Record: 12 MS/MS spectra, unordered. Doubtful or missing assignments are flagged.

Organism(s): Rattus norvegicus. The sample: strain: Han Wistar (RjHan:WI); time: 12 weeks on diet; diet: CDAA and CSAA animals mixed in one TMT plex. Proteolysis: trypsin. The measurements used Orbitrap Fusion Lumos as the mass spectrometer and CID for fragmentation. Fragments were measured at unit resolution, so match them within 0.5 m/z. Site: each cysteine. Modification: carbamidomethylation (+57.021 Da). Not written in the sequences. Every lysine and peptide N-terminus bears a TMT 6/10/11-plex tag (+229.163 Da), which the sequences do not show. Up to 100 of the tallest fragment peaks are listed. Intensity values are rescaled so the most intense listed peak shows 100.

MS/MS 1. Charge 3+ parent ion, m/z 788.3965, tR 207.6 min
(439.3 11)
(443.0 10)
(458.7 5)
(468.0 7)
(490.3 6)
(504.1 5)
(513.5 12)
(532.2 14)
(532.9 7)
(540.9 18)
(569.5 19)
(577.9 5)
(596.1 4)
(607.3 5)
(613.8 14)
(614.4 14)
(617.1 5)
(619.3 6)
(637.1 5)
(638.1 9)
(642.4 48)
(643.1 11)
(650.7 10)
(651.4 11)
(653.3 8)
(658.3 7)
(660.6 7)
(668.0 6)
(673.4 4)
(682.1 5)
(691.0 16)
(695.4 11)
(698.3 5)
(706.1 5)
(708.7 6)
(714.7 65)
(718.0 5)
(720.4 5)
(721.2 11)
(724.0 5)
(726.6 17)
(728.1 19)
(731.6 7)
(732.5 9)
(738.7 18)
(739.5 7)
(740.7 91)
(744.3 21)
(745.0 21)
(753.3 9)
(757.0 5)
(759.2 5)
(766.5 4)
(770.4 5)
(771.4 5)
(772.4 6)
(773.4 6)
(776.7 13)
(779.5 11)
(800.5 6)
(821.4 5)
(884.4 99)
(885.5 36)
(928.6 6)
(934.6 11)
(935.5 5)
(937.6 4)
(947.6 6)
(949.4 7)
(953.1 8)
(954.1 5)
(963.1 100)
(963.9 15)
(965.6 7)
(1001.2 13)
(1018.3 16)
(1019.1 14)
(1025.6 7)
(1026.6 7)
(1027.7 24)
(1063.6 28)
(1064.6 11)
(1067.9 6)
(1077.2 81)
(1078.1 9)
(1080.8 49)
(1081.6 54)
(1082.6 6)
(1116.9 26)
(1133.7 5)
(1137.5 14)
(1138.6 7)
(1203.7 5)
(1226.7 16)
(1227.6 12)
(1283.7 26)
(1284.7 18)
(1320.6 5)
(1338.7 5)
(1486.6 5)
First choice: EIFTTLEYGPVPESHACAL
Probability correct: 0.99
Chemical formula: C104[13C]4H164N23[15N]O33S
Monoisotopic mass: 2362.1718 Da
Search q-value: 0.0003
Taxon: Rattus norvegicus
Fragment annotation: 658.3 -> y6, 884.4 -> y8, 443.0 -> y8²⁺, 540.9 -> y10²⁺, 1137.5 -> y11, 569.5 -> y11²⁺, 619.3 -> b3, 720.4 -> b4, 934.6 -> b6, 1063.6 -> b7, 1226.7 -> b8, 1283.7 -> b9, 642.4 -> b9²⁺, 691.0 -> b10²⁺, 740.7 -> b11²⁺, 1001.2 -> b16²⁺, 1116.9 -> b18²⁺, 1080.8 -> b17²⁺ or y10, 885.5 -> y8+i, 935.5 -> b6+i, 1064.6 -> b7+i, 1138.6 -> y11+i, 1227.6 -> b8+i, 1284.7 -> b9+i

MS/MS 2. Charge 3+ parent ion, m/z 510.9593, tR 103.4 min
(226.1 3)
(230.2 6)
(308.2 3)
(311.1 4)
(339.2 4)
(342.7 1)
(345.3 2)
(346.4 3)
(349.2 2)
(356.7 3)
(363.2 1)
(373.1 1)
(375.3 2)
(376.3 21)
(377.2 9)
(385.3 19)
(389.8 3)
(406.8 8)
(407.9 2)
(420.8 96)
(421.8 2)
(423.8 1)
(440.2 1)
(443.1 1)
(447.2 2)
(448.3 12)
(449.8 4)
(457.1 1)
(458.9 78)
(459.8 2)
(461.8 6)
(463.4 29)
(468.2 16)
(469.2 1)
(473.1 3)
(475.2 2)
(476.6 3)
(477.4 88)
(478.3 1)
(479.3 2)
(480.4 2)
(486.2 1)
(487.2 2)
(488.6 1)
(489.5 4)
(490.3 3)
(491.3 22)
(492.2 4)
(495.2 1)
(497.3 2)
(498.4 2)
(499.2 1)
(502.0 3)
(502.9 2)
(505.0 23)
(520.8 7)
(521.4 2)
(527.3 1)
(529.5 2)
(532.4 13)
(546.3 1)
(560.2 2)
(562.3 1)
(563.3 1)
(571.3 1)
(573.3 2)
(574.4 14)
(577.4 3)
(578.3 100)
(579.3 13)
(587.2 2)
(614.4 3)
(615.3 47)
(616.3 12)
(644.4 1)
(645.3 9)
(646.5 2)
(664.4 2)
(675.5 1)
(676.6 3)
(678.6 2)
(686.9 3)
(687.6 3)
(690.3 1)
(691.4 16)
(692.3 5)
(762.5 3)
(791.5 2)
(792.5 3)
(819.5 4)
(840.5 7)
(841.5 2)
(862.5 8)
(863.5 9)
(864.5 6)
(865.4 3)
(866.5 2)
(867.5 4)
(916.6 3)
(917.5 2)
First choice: THFPGAISDK
Probability correct: 0.99
Chemical formula: C64[13C]8H113N15[15N]2O19
Monoisotopic mass: 1529.8608 Da
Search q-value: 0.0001
Taxon: Rattus norvegicus
Fragment annotation: 376.3 -> y1, 491.3 -> y2, 578.3 -> y3, 691.4 -> y4, 762.5 -> y5, 819.5 -> y6, 916.6 -> y7, 458.9 -> y7²⁺, 532.4 -> y8²⁺, 468.2 -> b2, 615.3 -> b3, 385.3 -> b5²⁺, 840.5 -> b6, 420.8 -> b6²⁺, 477.4 -> b7²⁺, 520.8 -> b8²⁺, 505.0 -> prec-H2O³⁺, 469.2 -> b2+i, 492.2 -> y2+i, 579.3 -> y3+i, 616.3 -> b3+i, 692.3 -> y4+i, 841.5 -> b6+i, 917.5 -> y7+i

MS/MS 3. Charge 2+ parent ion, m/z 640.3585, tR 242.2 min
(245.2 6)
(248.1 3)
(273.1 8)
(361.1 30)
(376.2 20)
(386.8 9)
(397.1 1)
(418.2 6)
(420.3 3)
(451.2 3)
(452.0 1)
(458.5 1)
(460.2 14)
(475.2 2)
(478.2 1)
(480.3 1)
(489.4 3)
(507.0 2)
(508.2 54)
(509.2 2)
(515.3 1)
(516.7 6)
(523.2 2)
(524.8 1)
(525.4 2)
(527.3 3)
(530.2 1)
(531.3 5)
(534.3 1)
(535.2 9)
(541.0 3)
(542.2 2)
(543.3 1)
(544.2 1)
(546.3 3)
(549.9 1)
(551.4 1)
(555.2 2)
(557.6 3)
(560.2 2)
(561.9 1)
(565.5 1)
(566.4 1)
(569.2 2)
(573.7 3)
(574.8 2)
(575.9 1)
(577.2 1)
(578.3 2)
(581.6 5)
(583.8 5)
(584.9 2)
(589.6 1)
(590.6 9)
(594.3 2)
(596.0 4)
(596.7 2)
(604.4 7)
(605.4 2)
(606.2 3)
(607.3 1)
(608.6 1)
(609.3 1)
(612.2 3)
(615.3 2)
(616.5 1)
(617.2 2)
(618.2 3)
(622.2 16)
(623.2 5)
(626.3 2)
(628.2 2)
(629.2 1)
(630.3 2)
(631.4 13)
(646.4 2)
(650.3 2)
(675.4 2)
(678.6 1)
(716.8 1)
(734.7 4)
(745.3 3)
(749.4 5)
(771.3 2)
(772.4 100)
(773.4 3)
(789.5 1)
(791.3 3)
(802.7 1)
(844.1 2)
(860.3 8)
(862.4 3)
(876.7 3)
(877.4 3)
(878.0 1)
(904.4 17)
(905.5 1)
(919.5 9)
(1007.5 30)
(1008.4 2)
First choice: MM(+15.99)PEGIK
Probability correct: 0.99
Chemical formula: C50[13C]8H100N10[15N]2O15S2
Monoisotopic mass: 1278.7082 Da
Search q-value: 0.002
Taxon: Rattus norvegicus
Fragment annotation: 376.2 -> y1, 489.4 -> y2, 546.3 -> y3, 675.4 -> y4, 772.4 -> y5, 386.8 -> y5²⁺, 919.5 -> y6, 460.2 -> y6²⁺, 361.1 -> b1, 508.2 -> b2, 791.3 -> b5, 904.4 -> b6, 631.4 -> prec-H2O²⁺, 509.2 -> b2+i, 905.5 -> b6+i

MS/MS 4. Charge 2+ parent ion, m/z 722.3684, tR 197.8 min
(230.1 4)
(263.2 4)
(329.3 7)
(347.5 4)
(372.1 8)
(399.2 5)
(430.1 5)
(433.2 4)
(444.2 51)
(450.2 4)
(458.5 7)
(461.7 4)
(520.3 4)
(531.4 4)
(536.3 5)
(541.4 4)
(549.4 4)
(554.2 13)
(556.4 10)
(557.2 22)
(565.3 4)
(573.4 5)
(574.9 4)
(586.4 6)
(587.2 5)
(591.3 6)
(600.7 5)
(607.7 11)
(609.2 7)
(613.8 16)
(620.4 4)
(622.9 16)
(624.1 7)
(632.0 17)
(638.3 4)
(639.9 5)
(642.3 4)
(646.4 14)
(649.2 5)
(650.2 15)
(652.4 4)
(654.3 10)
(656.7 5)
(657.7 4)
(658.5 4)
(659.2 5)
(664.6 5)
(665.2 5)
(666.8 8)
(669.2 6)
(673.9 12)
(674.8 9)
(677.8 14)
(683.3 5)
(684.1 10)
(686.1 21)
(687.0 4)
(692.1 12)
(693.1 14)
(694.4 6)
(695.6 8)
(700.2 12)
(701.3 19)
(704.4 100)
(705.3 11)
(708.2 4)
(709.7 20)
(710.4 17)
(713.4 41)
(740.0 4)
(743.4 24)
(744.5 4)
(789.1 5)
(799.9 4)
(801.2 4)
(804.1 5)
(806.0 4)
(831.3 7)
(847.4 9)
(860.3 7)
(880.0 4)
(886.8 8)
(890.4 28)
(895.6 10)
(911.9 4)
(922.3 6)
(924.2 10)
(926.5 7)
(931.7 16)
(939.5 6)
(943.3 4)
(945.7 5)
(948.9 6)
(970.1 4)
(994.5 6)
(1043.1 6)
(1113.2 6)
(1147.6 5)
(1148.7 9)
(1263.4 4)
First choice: TVAEIFGNSNY
Probability correct: 0.70
Fragment annotation: 554.2 -> y5, 701.3 -> y6, 743.4 -> b5, 890.4 -> b6, 1148.7 -> b9, 683.3 -> y6-H2O, 926.5 -> y8-NH3, 713.4 -> prec-H2O²⁺, 744.5 -> b5+i

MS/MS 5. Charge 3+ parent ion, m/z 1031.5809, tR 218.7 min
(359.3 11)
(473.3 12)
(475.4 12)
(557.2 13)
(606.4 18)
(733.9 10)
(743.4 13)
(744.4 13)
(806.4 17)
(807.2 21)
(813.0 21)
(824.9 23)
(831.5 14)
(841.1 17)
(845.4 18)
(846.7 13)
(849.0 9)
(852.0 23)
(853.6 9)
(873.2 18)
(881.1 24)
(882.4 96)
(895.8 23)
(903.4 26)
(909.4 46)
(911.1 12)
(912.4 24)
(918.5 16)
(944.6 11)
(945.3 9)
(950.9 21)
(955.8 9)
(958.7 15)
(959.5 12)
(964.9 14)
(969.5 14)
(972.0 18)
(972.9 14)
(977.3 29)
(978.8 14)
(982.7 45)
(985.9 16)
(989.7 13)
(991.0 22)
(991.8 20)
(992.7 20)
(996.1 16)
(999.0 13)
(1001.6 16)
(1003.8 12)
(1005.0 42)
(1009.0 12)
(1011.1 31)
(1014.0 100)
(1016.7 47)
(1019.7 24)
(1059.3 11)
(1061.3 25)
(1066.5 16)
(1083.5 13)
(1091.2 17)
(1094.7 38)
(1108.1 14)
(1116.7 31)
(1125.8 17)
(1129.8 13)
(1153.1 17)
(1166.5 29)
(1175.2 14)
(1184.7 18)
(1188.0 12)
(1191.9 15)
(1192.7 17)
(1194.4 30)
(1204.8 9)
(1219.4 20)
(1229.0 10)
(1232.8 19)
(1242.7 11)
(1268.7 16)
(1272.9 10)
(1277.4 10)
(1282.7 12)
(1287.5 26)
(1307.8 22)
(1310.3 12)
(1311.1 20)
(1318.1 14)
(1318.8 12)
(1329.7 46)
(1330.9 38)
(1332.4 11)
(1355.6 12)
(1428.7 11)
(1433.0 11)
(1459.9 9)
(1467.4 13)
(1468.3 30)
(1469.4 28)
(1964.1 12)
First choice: EVVADSVWVDVKDSCVGTLVVK as its M+1 isotope
Probability correct: 0.99
Chemical formula: C130[13C]12H234N29[15N]3O41S
Monoisotopic mass: 3090.7244 Da
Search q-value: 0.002
Taxon: Rattus norvegicus
Fragment annotation: 475.4 -> y2, 845.4 -> y6, 944.6 -> y7, 1191.9 -> y9, 882.4 -> y12²⁺, 1175.2 -> y17²⁺, 1232.8 -> y18²⁺, 1268.7 -> y19²⁺, 1318.1 -> y20²⁺, 557.2 -> b3, 743.4 -> b5, 1329.7 -> b10, 1428.7 -> b11, 950.9 -> b13²⁺, 1153.1 -> b17²⁺, 359.3 -> b1 or y1-NH3

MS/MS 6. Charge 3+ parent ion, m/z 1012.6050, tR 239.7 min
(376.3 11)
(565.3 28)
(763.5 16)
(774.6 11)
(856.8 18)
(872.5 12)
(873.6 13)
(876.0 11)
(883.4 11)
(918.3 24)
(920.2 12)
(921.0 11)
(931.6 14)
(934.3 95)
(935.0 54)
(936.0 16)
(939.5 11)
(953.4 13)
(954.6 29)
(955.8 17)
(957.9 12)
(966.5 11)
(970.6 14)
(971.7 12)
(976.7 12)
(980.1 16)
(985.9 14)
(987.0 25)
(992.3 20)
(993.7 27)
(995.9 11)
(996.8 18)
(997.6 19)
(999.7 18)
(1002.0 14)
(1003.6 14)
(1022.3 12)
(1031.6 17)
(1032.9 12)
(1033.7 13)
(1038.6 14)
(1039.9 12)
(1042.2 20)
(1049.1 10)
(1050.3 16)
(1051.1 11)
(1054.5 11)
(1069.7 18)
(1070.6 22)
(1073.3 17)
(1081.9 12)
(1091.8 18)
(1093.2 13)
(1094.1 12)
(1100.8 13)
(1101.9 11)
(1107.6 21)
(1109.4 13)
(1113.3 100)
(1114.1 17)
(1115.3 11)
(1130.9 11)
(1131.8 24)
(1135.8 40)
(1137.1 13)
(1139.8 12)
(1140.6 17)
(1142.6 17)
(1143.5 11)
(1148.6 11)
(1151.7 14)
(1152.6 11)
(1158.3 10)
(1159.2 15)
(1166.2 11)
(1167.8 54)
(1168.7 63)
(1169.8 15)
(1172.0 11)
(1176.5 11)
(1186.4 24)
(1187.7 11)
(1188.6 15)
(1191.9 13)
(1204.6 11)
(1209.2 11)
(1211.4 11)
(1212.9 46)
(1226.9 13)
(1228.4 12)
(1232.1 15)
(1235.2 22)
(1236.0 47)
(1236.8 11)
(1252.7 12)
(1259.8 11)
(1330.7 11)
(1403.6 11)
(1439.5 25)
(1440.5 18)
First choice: YGDVFSLQIAWKPVVVIN(+0.98)GLK as its M+1 isotope
Probability correct: 0.90
Chemical formula: C137[13C]12H235N28[15N]3O35
Monoisotopic mass: 3033.7876 Da
Taxon: Rattus norvegicus
Fragment annotation: 376.3 -> y1, 774.6 -> y5, 873.6 -> y6, 1168.7 -> y9, 763.5 -> y10²⁺, 1186.4 -> y17²⁺, 1236.0 -> y18²⁺, 565.3 -> b3, 1252.7 -> b9, 934.3 -> b12²⁺, 1081.9 -> b15²⁺, 1187.7 -> b17²⁺, 954.6 -> y7-H2O, 955.8 -> y7-H2O+i, 1169.8 -> y9+i

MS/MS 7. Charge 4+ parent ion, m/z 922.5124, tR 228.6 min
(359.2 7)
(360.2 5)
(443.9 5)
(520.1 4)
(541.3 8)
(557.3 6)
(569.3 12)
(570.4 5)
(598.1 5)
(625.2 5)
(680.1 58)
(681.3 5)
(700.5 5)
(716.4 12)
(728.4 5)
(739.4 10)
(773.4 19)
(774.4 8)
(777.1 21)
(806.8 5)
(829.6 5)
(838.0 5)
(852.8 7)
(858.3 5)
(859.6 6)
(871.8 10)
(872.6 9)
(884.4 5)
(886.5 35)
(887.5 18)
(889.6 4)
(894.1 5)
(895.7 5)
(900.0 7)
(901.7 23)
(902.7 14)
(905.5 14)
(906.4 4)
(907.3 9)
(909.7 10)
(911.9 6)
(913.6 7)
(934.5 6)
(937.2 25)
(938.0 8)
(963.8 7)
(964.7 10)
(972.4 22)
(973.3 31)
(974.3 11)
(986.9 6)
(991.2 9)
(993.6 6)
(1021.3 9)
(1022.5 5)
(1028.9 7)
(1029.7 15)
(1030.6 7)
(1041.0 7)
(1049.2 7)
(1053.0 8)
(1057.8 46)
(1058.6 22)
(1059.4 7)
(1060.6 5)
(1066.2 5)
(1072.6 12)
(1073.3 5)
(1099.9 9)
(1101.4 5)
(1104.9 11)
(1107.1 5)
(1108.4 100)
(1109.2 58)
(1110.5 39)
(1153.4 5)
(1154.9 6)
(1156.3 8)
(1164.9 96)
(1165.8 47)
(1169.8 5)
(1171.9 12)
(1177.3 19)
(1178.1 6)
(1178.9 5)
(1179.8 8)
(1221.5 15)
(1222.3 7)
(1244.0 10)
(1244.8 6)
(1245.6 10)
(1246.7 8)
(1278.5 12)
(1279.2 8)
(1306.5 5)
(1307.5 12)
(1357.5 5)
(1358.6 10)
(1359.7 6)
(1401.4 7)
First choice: EPLFGISTGNIITGLAAGAKSYKMSMANR as its M+1 isotope
Probability correct: 0.98
Chemical formula: C155[13C]12H276N39[15N]3O46S2
Monoisotopic mass: 3685.0304 Da
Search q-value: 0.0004
Taxon: Rattus norvegicus
Fragment annotation: 901.7 -> y12²⁺, 937.2 -> y13²⁺, 1057.8 -> y16²⁺, 1108.4 -> y17²⁺, 739.4 -> y17³⁺, 1164.9 -> y18²⁺, 1221.5 -> y19²⁺, 1278.5 -> y20²⁺, 905.5 -> y22³⁺, 991.2 -> y25³⁺, 359.2 -> b1, 569.3 -> b3, 716.4 -> b4, 773.4 -> b5, 886.5 -> b6, 1245.6 -> b10, 1358.6 -> b11, 680.1 -> b11²⁺, 541.3 -> a3, 871.8 -> y21³⁺ or b15²⁺, 570.4 -> b3+i, 774.4 -> b5+i, 887.5 -> b6+i, 1246.7 -> b10+i, 1359.7 -> b11+i

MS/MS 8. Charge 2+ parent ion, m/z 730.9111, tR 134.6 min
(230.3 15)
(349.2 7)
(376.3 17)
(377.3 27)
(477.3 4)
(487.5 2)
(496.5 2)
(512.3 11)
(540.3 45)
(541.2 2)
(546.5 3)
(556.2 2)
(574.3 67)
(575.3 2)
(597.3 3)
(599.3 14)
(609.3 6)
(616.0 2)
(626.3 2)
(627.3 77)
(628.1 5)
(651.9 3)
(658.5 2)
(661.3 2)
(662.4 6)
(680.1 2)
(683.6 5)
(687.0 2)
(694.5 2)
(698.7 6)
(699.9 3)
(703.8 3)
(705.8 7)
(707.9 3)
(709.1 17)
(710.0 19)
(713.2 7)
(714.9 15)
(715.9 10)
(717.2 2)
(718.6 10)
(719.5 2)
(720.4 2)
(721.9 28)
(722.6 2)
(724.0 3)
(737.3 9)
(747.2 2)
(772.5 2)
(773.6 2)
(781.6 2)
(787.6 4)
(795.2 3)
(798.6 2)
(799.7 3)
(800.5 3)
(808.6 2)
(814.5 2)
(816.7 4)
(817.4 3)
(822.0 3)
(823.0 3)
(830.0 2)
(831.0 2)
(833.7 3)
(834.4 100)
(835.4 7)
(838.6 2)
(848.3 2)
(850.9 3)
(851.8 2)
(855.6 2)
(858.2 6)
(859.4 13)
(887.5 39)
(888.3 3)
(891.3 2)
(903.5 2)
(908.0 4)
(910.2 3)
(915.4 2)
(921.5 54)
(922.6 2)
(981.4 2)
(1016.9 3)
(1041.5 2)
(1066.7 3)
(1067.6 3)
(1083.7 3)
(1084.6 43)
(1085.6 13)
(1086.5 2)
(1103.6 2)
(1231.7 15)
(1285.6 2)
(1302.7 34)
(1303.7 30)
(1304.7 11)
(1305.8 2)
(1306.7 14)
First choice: FYSPYPTK
Probability correct: 0.99
Chemical formula: C66[13C]8H107N11[15N]2O17
Monoisotopic mass: 1459.8117 Da
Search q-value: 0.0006
Taxon: Rattus norvegicus
Fragment annotation: 376.3 -> y1, 477.3 -> y2, 574.3 -> y3, 737.3 -> y4, 834.4 -> y5, 921.5 -> y6, 1084.6 -> y7, 377.3 -> b1, 540.3 -> b2, 627.3 -> b3, 887.5 -> b5, 1085.6 -> b7, 817.4 -> y5-NH3, 1066.7 -> y7-H2O, 609.3 -> b3-H2O, 349.2 -> a1, 512.3 -> a2, 599.3 -> a3, 859.4 -> a5, 721.9 -> prec-H2O²⁺, 541.2 -> b2+i, 575.3 -> y3+i, 628.1 -> b3+i, 835.4 -> y5+i, 888.3 -> b5+i, 922.6 -> y6+i, 1086.5 -> b7+i

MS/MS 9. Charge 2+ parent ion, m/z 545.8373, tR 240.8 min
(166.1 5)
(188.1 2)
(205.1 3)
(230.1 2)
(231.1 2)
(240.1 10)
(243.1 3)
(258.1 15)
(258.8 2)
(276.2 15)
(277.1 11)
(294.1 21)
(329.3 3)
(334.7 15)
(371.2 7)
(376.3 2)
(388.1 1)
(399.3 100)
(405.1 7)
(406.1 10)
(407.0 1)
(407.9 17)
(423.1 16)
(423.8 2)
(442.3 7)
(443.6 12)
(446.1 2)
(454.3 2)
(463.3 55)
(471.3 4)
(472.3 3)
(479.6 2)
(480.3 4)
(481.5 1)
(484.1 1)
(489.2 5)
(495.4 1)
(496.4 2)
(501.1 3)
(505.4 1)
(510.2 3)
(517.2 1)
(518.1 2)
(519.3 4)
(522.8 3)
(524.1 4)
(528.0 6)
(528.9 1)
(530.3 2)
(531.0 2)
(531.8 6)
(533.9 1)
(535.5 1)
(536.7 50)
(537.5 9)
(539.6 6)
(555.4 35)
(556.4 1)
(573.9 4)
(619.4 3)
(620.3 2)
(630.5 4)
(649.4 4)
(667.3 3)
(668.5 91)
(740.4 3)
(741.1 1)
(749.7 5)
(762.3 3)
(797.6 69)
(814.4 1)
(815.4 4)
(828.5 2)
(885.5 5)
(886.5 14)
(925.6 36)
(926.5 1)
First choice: VLLLEQF
Probability correct: 0.99
Chemical formula: C50[13C]4H88N9[15N]O13
Monoisotopic mass: 1089.6637 Da
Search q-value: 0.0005
Taxon: Rattus norvegicus
Fragment annotation: 166.1 -> y1, 294.1 -> y2, 423.1 -> y3, 649.4 -> y5, 762.3 -> y6, 329.3 -> b1, 442.3 -> b2, 555.4 -> b3, 668.5 -> b4, 797.6 -> b5, 925.6 -> b6, 276.2 -> y2-H2O, 405.1 -> y3-H2O, 406.1 -> y3-NH3, 519.3 -> y4-NH3, 536.7 -> prec-H2O²⁺, 407.0 -> y3-NH3+i, 556.4 -> b3+i, 926.5 -> b6+i

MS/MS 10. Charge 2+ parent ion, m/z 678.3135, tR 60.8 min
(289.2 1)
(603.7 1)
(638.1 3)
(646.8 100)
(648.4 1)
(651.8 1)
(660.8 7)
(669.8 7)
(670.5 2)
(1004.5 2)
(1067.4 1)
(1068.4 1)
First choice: LCNSSM(+15.99)ENR
Probability correct: 0.65
Fragment annotation: 1067.4 -> b7

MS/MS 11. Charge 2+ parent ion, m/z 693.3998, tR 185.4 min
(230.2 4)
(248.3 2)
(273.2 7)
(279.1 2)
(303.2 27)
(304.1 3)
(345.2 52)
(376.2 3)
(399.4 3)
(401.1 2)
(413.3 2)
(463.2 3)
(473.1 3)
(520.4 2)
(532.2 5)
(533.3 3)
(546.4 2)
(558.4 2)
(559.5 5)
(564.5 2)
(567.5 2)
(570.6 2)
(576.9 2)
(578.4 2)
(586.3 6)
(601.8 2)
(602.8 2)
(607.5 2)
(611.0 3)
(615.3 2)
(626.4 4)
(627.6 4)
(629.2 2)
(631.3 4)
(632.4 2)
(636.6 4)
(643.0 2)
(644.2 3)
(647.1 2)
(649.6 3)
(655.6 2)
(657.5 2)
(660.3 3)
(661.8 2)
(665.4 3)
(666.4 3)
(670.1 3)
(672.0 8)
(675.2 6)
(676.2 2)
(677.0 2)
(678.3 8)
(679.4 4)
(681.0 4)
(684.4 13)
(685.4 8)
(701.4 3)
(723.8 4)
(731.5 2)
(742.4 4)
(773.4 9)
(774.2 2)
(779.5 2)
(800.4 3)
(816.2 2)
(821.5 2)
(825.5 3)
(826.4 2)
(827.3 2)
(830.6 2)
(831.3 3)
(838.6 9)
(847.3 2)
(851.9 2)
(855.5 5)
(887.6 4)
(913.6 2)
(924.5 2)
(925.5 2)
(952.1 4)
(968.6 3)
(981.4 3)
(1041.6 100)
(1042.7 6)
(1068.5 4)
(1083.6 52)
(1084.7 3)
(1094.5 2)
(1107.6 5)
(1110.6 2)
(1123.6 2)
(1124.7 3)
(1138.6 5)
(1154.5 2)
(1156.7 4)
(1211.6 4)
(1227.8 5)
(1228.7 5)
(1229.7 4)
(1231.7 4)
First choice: N(+0.98)GALVGLLDGAR
Probability correct: 0.99
Chemical formula: C57[13C]4H105N16[15N]O19
Monoisotopic mass: 1384.7877 Da
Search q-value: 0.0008
Taxon: Rattus norvegicus
Fragment annotation: 303.2 -> y3, 701.4 -> y7, 800.4 -> y8, 913.6 -> y9, 1041.6 -> y11, 345.2 -> b1, 586.3 -> b4, 685.4 -> b5, 742.4 -> b6, 855.5 -> b7, 968.6 -> b8, 1083.6 -> b9, 1211.6 -> b11, 626.4 -> y6-H2O, 838.6 -> b7-NH3, 657.5 -> a5, 684.4 -> prec-H2O²⁺, 1042.7 -> y11+i, 1084.7 -> b9+i

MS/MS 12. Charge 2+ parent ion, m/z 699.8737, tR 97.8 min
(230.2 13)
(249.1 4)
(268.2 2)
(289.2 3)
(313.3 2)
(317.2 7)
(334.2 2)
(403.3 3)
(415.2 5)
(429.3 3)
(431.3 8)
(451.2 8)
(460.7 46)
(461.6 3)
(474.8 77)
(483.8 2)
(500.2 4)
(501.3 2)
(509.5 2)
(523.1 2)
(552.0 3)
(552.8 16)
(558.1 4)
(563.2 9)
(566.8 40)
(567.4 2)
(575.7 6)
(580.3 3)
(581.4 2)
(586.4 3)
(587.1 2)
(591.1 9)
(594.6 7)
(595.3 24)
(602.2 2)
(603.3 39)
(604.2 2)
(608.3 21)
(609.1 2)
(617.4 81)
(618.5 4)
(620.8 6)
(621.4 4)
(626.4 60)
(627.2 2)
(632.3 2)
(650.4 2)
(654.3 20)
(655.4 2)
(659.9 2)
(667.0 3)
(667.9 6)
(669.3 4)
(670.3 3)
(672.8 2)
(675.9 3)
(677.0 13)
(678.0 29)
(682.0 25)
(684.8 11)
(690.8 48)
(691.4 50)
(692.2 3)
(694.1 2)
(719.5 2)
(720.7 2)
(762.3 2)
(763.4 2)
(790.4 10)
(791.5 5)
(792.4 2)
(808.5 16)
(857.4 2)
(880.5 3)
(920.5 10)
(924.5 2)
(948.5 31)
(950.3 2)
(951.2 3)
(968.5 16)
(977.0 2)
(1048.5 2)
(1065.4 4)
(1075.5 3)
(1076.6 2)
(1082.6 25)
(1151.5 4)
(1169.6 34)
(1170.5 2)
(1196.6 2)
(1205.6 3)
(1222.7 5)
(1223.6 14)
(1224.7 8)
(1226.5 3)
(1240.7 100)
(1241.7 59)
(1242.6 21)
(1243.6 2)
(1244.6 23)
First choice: SNCKPSTF
Probability correct: 0.99
Chemical formula: C55[13C]8H101N13[15N]2O18S
Monoisotopic mass: 1397.7379 Da
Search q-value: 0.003
Taxon: Rattus norvegicus
Fragment annotation: 451.2 -> y4, 808.5 -> y5, 968.5 -> y6, 1082.6 -> y7, 317.2 -> b1, 431.3 -> b2, 591.1 -> b3, 948.5 -> b4, 474.8 -> b4²⁺, 566.8 -> b6²⁺, 617.4 -> b7²⁺, 249.1 -> y2-H2O, 790.4 -> y5-H2O, 289.2 -> a1, 403.3 -> a2, 563.2 -> a3, 920.5 -> a4, 690.8 -> prec-H2O²⁺